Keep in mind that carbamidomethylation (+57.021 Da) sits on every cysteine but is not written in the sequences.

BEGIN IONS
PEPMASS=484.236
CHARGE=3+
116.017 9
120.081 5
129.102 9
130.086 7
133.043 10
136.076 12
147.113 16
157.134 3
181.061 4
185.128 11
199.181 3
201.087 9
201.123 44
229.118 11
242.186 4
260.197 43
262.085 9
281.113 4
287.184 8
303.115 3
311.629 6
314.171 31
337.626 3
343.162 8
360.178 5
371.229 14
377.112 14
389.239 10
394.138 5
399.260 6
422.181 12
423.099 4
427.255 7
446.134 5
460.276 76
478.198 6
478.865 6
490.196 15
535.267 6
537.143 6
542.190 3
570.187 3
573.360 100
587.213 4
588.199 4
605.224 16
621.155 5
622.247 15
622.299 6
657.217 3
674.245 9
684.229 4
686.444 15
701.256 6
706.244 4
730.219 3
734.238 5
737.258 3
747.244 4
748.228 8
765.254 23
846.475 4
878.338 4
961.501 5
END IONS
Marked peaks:
| m/z | ion |
|---|---|
| 147.113 | y1 |
| 260.197 | y2 |
| 389.239 | y3 |
| 460.276 | y4 |
| 573.360 | y5 |
| 287.184 | y5 2+ |
| 686.444 | y6 |
| 846.475 | y7 |
| 961.501 | y8 |
| 229.118 | b2 |
| 343.162 | b3 |
| 490.196 | b4 |
| 605.224 | b5 |
| 765.254 | b6 |
| 878.338 | b7 |
| 129.102 | y1-H2O |
| 130.086 | y1-NH3 |
| 242.186 | y2-H2O |
| 371.229 | y3-H2O |
| 587.213 | b5-H2O |
| 588.199 | b5-NH3 |
| 701.256 | b6-CH4SO |
| 747.244 | b6-H2O |
| 748.228 | b6-NH3 |
| 201.123 | a2 |
| 737.258 | a6 |
| 157.134 | int(IA-CO) |
| 185.128 | int(IA) |
| 201.087 | int(AE) |
| 262.085 | int(NM(+15.99)) |
| 314.171 | int(IAE) |
| 377.112 | int(NM(+15.99)D) |
| 423.099 | int(M(+15.99)DC) |
| 427.255 | int(IIAE) |
| 537.143 | int(NM(+15.99)DC) |
| 133.043 | immonium C(cam) |
Peptide: DLNM(+15.99)DCIIAEIK
Estimated probability: 99%
Mods: oxidation on M4
Chemical formula: C60H103N15O22S2
Theoretical neutral mass: 1449.6844 Da
Matched intensity: 78%
Bonds covered: 10 of 11
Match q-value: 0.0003

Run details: The material is from Homo sapiens. The sample: material: laser-microdissected glomeruli from FFPE kidney allograft biopsy. Protein cleavage by trypsin. The measurements were made on Orbitrap Fusion Lumos.